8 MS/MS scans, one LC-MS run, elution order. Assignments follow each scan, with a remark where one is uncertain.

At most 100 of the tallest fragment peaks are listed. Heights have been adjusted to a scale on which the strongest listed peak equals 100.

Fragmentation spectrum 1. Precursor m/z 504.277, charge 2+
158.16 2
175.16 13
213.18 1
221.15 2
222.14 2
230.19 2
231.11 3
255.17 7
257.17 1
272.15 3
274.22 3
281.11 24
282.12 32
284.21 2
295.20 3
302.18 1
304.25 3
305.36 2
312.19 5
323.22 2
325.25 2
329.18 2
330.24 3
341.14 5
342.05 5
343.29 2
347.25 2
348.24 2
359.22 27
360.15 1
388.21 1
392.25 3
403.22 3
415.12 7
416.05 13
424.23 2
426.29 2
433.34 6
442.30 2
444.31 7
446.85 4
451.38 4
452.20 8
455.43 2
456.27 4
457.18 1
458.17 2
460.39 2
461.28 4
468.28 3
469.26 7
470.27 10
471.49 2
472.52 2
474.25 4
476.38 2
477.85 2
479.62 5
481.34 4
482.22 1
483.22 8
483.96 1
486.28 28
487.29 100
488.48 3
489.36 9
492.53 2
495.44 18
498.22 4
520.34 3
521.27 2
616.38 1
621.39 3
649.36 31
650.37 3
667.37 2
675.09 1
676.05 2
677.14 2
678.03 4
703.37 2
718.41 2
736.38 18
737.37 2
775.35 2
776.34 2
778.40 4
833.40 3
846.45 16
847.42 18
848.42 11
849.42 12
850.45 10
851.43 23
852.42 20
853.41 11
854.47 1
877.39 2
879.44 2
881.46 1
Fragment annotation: y(1) = 175.16 | y(2) = 272.15 | y(3) = 359.22 | y(5) = 487.29 | b(1) = 392.25 | b(4) = 649.36 | b(5) = 736.38 | b(6) = 833.40 | y(2)-NH3 = 255.17 | y(5)-H2O = 469.26 | y(5)-NH3 = 470.27 | a(4) = 621.39 | prec-H2O²⁺ = 495.44 | y(3) M+1 = 360.15 | y(5) M+1 = 488.48 | b(4) M+1 = 650.37 | b(5) M+1 = 737.37
Best hit: (+304.21)-SEAGSPR, secure

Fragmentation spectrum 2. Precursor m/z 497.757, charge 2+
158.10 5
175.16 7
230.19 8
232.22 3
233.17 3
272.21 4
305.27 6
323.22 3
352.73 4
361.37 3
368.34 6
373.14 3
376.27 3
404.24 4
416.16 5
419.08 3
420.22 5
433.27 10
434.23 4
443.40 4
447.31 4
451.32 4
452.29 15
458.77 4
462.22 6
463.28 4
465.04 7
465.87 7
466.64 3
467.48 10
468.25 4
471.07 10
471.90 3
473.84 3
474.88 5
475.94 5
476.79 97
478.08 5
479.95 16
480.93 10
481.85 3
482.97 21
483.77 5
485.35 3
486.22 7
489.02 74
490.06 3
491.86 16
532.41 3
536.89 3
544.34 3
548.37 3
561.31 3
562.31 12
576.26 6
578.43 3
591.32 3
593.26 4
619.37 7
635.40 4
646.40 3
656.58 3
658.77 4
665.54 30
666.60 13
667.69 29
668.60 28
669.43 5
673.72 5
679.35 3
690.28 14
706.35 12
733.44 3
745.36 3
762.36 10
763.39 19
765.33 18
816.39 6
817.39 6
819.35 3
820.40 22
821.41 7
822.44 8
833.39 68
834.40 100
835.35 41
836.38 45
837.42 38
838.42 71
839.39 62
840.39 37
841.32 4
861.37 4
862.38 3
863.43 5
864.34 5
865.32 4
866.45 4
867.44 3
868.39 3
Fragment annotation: y(1) = 175.16 | y(2) = 232.22 | y(4) = 376.27 | y(5) = 433.27 | y(6) = 593.26 | b(2) = 562.31 | b(3) = 619.37 | b(4) = 706.35 | b(5) = 763.39 | b(6) = 820.40 | b(2)-H2O = 544.34 | b(5)-H2O = 745.36 | a(3) = 591.32 | prec-H2O²⁺ = 489.02 | y(5) M+1 = 434.23 | b(6) M+1 = 821.41
Best hit: (+304.21)-PC(+57.02)GSGGR, favoured

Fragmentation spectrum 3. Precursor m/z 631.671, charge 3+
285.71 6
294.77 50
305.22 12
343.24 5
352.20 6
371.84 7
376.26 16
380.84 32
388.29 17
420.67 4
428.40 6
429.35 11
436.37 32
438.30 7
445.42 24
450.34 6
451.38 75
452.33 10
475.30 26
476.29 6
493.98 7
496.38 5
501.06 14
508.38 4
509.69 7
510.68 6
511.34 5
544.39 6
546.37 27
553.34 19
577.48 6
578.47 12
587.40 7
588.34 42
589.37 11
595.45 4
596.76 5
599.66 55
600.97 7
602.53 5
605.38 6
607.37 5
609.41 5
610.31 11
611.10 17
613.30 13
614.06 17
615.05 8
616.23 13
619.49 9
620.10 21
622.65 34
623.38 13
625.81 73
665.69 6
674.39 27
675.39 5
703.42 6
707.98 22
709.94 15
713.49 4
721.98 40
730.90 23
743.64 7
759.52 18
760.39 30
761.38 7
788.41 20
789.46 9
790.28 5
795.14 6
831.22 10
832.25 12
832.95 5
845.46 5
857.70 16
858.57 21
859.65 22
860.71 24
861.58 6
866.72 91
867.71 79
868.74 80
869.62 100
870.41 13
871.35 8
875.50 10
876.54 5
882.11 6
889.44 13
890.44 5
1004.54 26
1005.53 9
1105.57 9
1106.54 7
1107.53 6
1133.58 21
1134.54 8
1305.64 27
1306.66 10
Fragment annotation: y(1) = 451.38 | y(2) = 588.34 | y(2)²⁺ = 294.77 | y(3) = 703.42 | y(3)²⁺ = 352.20 | y(4) = 760.39 | y(4)²⁺ = 380.84 | y(5) = 889.44 | y(5)²⁺ = 445.42 | y(6)²⁺ = 509.69 | y(7) = 1105.57 | y(7)²⁺ = 553.34 | y(8)²⁺ = 610.31 | y(10)²⁺ = 709.94 | y(11)²⁺ = 759.52 | b(1) = 376.26 | b(2) = 475.30 | b(3) = 546.37 | b(5) = 788.41 | b(6) = 875.50 | b(6)²⁺ = 438.30 | b(7) = 1004.54 | b(8) = 1133.58 | b(10) = 1305.64 | b(11)²⁺ = 721.98 | b(6)-H2O²⁺ = 429.35 | b(4) or y(9)²⁺ = 674.39 | prec-H2O³⁺ = 625.81 | y(1) M+1 = 452.33 | b(2) M+1 = 476.29 | y(2) M+1 = 589.37 | y(4) M+1 = 761.38 | b(5) M+1 = 789.46 | b(6) M+1 = 876.54 | y(5) M+1 = 890.44 | b(7) M+1 = 1005.53 | y(7) M+1 = 1106.54 | b(8) M+1 = 1134.54 | b(10) M+1 = 1306.66
Best hit: (+304.21)-AVAQNSEEGN(+0.98)HK(+304.21), secure

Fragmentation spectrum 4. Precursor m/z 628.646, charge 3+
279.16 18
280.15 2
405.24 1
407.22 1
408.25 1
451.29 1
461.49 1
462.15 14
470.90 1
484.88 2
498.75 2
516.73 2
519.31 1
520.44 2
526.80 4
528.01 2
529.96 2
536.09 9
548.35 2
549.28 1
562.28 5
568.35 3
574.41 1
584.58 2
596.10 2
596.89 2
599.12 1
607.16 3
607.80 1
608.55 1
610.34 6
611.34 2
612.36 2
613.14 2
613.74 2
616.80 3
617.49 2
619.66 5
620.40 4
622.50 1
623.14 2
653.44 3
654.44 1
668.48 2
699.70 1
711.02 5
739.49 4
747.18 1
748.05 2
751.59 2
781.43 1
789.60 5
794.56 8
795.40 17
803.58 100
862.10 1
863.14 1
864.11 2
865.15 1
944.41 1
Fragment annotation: y(2) = 279.16 | b(3) = 620.40 | b(8)²⁺ = 520.44 | b(10)²⁺ = 653.44 | b(11)²⁺ = 711.02 | b(12)²⁺ = 739.49 | b(13)²⁺ = 803.58 | b(13)³⁺ = 536.09 | y(5)-NH3 = 562.28 | b(13)-H2O²⁺ = 794.56
Best hit: (+304.21)-TLTPGGHAEHDGQPY, secure

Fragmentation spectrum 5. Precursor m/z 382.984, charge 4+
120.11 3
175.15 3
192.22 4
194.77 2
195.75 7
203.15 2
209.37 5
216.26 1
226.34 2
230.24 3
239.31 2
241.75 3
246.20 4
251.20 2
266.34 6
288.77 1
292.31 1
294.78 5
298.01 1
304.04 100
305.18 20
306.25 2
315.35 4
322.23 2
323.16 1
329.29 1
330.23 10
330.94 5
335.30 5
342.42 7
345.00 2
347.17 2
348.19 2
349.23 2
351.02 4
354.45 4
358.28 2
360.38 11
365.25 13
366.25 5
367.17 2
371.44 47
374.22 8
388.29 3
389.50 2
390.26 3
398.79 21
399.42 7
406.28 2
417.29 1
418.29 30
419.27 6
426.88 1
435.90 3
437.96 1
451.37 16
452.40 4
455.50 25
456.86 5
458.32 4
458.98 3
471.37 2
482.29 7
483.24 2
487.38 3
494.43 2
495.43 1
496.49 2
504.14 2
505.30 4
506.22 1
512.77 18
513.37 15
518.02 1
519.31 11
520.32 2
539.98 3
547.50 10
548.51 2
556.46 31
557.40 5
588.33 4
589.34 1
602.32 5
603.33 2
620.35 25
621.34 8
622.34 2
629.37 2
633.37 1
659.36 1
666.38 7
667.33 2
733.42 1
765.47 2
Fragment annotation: y(1) = 451.37 | y(2) = 588.33 | y(3)²⁺ = 330.23 | y(4)²⁺ = 398.79 | y(5)²⁺ = 455.50 | y(5)³⁺ = 304.04 | y(6)²⁺ = 512.77 | y(7)²⁺ = 556.46 | y(7)³⁺ = 371.44 | b(1) = 418.29 | b(2) = 505.30 | b(3) = 620.35 | b(7)³⁺ = 360.38 | y(7)-H2O²⁺ = 547.50 | b(1) M+1 = 419.27 | y(1) M+1 = 452.40 | b(2) M+1 = 506.22 | y(2) M+1 = 589.34 | b(3) M+1 = 621.34
Best hit: (+304.21)-LSDLHAHK(+304.21), secure

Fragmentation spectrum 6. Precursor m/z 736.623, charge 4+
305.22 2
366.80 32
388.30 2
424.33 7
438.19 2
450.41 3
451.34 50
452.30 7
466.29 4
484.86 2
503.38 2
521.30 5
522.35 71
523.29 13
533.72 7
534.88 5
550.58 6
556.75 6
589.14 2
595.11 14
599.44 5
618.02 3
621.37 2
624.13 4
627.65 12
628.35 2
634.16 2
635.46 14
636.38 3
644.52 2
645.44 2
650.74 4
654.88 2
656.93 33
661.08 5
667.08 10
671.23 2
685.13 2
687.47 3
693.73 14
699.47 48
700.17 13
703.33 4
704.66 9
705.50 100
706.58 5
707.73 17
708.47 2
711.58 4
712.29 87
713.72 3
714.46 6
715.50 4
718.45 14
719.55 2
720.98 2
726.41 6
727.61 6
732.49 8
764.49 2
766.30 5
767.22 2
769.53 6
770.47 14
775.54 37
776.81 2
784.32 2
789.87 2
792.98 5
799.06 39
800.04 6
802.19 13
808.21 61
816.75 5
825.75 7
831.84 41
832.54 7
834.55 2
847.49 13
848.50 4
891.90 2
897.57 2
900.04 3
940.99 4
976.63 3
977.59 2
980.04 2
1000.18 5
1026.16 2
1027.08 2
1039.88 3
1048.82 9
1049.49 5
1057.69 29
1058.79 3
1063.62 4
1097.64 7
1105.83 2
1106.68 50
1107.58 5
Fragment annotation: y(1) = 451.34 | y(2) = 522.35 | y(3) = 635.46 | y(4) = 732.49 | y(4)²⁺ = 366.80 | y(5) = 847.49 | y(6) = 976.63 | y(7) = 1063.62 | b(11)³⁺ = 627.65 | b(13)²⁺ = 1048.82 | b(14)²⁺ = 1106.68 | b(15)³⁺ = 770.47 | b(16)³⁺ = 808.21 | b(17)³⁺ = 831.84 | b(11)-H3PO4²⁺ = 891.90 | b(11)-H3PO4³⁺ = 595.11 | b(13)-H3PO4²⁺ = 1000.18 | b(13)-H3PO4³⁺ = 667.08 | b(14)-H3PO4²⁺ = 1057.69 | b(14)-H3PO4³⁺ = 705.50 | b(16)-H3PO4³⁺ = 775.54 | b(6)²⁺ or b(12)³⁺ = 656.93 | prec-H3PO4⁴⁺ = 712.29 | y(1) M+1 = 452.30 | y(2) M+1 = 523.29 | y(3) M+1 = 636.38 | y(5) M+1 = 848.50 | y(6) M+1 = 977.59
Best hit: (+304.21)-GHK(+304.21)HEDGTQS(+79.97)DSEDPLAK(+304.21), favoured; or (+304.21)-GHK(+304.21)HEDGT(+79.97)QSDSEDPLAK(+304.21), outside chance
The site of the modification is ambiguous.

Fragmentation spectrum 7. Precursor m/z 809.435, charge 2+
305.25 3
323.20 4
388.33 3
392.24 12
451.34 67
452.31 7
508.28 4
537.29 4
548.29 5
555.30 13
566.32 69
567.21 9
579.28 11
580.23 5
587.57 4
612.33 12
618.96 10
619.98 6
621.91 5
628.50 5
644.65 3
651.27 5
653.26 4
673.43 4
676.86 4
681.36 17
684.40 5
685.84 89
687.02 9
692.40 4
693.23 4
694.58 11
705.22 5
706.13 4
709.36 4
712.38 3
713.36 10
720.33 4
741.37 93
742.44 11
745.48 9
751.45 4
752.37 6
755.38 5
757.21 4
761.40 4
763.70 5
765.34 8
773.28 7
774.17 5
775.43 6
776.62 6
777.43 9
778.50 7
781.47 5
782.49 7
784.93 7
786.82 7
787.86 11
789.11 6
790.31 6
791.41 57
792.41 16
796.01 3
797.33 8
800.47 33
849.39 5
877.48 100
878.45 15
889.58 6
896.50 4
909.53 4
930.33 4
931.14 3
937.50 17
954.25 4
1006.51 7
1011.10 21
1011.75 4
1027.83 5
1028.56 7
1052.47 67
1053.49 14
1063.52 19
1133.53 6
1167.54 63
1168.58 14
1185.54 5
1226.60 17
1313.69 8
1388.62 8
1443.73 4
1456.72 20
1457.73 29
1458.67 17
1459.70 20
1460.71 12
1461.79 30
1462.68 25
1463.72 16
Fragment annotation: y(1) = 451.34 | y(2) = 566.32 | y(3) = 681.36 | y(5) = 877.48 | y(6) = 1006.51 | y(7) = 1063.52 | y(8) = 1226.60 | b(1) = 392.24 | b(2) = 555.30 | b(3) = 612.33 | b(4) = 741.37 | b(6) = 937.50 | b(7) = 1052.47 | b(8) = 1167.54 | y(2)-H2O = 548.29 | b(2)-H2O = 537.29 | a(4) = 713.36 | a(6) = 909.53 | prec-H2O²⁺ = 800.47 | y(1) M+1 = 452.31 | y(2) M+1 = 567.21 | b(4) M+1 = 742.44 | y(5) M+1 = 878.45 | b(7) M+1 = 1053.49 | b(8) M+1 = 1168.58
Best hit: (+304.21)-SYGEPVDDK(+304.21), secure

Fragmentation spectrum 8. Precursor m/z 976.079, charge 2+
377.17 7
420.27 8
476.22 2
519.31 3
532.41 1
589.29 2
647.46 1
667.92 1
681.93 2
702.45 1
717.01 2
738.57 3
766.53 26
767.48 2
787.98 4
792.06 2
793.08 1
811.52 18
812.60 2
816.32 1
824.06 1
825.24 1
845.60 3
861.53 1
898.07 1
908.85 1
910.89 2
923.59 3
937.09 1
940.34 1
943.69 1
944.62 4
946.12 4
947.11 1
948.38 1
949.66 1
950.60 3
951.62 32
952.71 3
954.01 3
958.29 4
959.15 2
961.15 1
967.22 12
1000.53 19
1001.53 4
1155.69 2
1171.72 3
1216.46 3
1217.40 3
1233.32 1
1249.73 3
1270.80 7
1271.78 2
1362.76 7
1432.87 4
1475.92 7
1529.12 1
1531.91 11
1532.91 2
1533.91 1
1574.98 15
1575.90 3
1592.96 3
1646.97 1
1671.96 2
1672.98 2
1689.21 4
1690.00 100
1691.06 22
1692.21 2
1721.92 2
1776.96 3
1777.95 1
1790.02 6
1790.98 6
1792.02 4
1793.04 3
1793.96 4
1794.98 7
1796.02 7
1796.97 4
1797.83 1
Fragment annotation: y(3) = 377.17 | y(4) = 476.22 | y(5) = 589.29 | y(9) = 1000.53 | y(10) = 1432.87 | y(10)²⁺ = 717.01 | y(11) = 1531.91 | y(11)²⁺ = 766.53 | b(1) = 420.27 | b(2) = 519.31 | b(3) = 951.62 | b(6) = 1249.73 | b(7) = 1362.76 | b(8) = 1475.92 | b(9) = 1574.98 | b(9)²⁺ = 787.98 | b(10) = 1690.00 | b(11) = 1776.96 | a(3) = 923.59 | prec-H2O²⁺ = 967.22 | b(3) M+1 = 952.71 | y(9) M+1 = 1001.53 | y(11) M+1 = 1532.91 | b(9) M+1 = 1575.90 | b(10) M+1 = 1691.06 | b(11) M+1 = 1777.95
Best hit: (+304.21)-DVK(+304.21)PSNILVN(+0.98)SR, secure

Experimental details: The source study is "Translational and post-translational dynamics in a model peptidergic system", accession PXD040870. The sample was sourced from Rattus norvegicus. Tissue lysed, trypsin digested, TMTpro 16-plex labelled and pooled; high pH reversed-phase fractionation (20 fractions) or TiO2/FeNTA phosphopeptide enrichment; nano-LC Orbitrap Fusion Lumos, SPS-MS3. Digestion enzyme: trypsin. MS2 spectra: CID, acquired on Orbitrap Fusion Lumos. Low-resolution MS/MS; allow 0.5 m/z on fragment masses.